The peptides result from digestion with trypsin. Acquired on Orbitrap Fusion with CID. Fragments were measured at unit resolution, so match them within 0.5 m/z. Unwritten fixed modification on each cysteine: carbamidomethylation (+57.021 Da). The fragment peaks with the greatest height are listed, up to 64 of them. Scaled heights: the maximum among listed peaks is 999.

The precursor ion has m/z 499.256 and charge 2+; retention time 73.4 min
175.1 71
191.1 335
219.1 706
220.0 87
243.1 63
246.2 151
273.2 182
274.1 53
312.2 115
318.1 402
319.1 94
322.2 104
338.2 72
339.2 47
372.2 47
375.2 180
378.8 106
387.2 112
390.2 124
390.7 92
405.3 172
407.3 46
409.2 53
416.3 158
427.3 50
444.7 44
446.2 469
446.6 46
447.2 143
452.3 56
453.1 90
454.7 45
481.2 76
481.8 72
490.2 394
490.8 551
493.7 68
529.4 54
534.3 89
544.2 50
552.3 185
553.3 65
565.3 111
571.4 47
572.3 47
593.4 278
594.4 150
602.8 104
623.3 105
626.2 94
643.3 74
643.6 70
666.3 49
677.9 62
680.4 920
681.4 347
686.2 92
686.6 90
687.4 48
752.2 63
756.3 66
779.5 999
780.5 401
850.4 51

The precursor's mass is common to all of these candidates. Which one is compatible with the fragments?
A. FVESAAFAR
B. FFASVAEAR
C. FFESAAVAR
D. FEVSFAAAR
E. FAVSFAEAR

E. Matched b and y ion counts: 5 for A, 10 for B, 5 for C, 5 for D and 15 for E.

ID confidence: 99%
What each peak is:
175.1: y1+
191.1: a2+
219.1: b2+
246.2: y2+
318.1: b3+
375.2: y3+
387.2: b4-H2O+
390.2: y7++
405.3: b4+
446.2: y4+
490.8: prec-H2O++
534.3: b5-H2O+
552.3: b5+
553.3: b5+ M+1
593.4: y5+
623.3: b6+
680.4: y6+
681.4: y6+ M+1
752.2: b7+
779.5: y7+
780.5: y7+ M+1
850.4: y8+